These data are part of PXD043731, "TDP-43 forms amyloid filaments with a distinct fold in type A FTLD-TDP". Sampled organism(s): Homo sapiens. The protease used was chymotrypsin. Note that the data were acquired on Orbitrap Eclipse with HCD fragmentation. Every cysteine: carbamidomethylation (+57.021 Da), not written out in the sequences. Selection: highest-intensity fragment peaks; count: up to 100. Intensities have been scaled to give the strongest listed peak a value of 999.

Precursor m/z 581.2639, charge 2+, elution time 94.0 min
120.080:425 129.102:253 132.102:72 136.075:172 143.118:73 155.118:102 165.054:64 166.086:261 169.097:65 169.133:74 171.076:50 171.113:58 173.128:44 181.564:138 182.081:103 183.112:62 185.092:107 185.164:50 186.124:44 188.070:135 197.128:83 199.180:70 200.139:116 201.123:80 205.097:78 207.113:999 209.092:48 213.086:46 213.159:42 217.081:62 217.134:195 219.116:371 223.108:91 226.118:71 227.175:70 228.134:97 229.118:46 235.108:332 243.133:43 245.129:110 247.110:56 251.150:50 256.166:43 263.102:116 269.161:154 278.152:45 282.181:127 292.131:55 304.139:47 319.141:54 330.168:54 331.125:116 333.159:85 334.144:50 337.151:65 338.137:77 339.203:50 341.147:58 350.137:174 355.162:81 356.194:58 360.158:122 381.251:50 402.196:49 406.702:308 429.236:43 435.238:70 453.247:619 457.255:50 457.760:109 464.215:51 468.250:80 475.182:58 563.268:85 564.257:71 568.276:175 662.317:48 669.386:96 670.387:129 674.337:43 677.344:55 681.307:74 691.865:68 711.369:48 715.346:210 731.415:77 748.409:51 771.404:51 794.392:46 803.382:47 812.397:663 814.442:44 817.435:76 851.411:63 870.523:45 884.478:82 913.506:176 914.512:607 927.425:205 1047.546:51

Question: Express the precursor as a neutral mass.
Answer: 1160.513 Da, where the mass equals 2 times (m/z − 1.00728).

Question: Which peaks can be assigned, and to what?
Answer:
207.11	a2+
812.40	y7+
453.25	y4+
120.08	imm(F)
235.11	b2+
406.70	y7++
715.35	y6+
927.43	y8+
568.28	y5+
350.14	b3+
269.16	y2+
360.16	int. FDP
132.10	y1+
435.24	y4-H2O+
356.19	y3+
475.18	int. DPFD
464.22	y8++
251.15	y2-H2O+
794.39	y7-H2O+

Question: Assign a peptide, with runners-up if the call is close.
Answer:
- SFDPFDPSHL (99%)

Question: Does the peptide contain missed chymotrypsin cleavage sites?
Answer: 2: after F2 and F5.